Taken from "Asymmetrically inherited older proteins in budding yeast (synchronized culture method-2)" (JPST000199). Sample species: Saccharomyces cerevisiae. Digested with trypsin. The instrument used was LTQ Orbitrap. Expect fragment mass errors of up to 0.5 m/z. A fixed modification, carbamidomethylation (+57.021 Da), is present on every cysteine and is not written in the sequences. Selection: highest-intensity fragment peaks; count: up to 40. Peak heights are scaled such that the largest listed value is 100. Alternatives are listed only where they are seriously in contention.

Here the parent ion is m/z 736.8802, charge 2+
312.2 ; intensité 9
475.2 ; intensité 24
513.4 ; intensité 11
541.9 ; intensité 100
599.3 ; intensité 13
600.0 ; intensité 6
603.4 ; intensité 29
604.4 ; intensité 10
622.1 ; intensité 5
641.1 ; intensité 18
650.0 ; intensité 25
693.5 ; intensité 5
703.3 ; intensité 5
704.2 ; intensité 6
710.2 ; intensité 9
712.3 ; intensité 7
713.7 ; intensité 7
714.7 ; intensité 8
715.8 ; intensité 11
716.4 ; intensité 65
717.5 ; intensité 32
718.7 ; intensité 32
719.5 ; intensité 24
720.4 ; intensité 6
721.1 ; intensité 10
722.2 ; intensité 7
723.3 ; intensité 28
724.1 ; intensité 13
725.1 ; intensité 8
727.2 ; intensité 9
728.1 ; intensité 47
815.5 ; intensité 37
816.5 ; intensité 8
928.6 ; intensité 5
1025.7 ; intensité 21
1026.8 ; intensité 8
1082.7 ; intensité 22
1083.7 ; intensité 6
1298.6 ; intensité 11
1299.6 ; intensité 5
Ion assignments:
| m/z | ion |
|---|---|
| 312.2 | y2 |
| 475.2 | y3 |
| 513.4 | y8++ |
| 541.9 | y9++ |
| 599.3 | y10++ |
| 603.4 | y4 |
| 604.4 | y4 isotope |
| 650.0 | y11++ or b12++ |
| 693.5 | y12++ |
| 716.4 | y5 |
| 717.5 | y5 isotope |
| 728.1 | precursor-H2O++ |
| 815.5 | y6 |
| 816.5 | y6 isotope |
| 928.6 | y7 |
| 1025.7 | y8 |
| 1026.8 | y8 isotope |
| 1082.7 | y9 |
| 1083.7 | y9 isotope |
| 1298.6 | b12 or y11 |
Best hit: SSTDGPIVLQYHR - 99%
PTMs: none; Formula: C64H101N19O21; Monoisotopic mass: 1471.7419 Da; Intensity explained: 68%; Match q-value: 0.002; Measured neutral mass: 1471.746 Da; Stretches of unproven order: S2-T3, H12-R13